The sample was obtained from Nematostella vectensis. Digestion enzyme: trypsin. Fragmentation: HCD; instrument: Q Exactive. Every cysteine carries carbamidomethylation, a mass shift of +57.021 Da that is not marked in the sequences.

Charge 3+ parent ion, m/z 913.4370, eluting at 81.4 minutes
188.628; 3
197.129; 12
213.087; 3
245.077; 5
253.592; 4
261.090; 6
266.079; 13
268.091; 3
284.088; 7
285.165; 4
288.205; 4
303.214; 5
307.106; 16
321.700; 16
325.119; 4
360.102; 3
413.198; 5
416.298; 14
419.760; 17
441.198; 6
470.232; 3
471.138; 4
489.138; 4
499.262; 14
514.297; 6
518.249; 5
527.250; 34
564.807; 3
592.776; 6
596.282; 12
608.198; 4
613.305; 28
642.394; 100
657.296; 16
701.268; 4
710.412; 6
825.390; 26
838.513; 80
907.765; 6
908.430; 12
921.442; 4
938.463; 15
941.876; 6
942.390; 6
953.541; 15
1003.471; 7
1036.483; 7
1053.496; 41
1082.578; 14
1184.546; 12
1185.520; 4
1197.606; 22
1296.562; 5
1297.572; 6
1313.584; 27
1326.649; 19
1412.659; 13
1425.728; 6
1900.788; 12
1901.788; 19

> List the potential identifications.
QRVDNPDLDMEVEDEDPVPEIRK
Probability correct: 0.98

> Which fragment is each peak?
{"197.129": "PV internal", "213.087": "PD internal", "245.077": "ED internal", "261.090": "ME internal", "285.165": "b2", "303.214": "y2", "321.700": "y5^2+", "360.102": "DED internal", "413.198": "b7^2+", "416.298": "y3", "419.760": "y7^2+", "441.198": "PDLD internal", "499.262": "b4", "518.249": "b9-H2O^2+", "527.250": "b9^2+", "592.776": "b10^2+", "596.282": "b5-NH3", "613.305": "b5", "642.394": "y5", "657.296": "b11^2+", "825.390": "b7", "838.513": "y7", "907.765": "precursor-NH3^3+", "921.442": "b8-NH3", "938.463": "b8", "941.876": "b16-H2O^2+", "942.390": "b16-NH3^2+", "953.541": "y8", "1036.483": "b9-NH3", "1053.496": "b9", "1082.578": "y9", "1184.546": "b10", "1197.606": "y10", "1296.562": "b11-NH3", "1297.572": "b11-NH3 13C", "1313.584": "b11", "1326.649": "y11", "1412.659": "b12", "1425.728": "y12", "1900.788": "b16", "1901.788": "b16 13C"}

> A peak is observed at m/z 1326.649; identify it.
The peak at m/z 1326.649 is assigned to y11, which represents the last 11 residues (EDEDPVPEIRK), charge 1+.

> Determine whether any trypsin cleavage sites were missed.
Number missed: 2, directly after R2 and R22.

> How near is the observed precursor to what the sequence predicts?
theoretical_mz=913.4361; error=+1.0 ppm.

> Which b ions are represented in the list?
b2, b4, b5, b7, b8, b9, b10, b11, b12 and b16.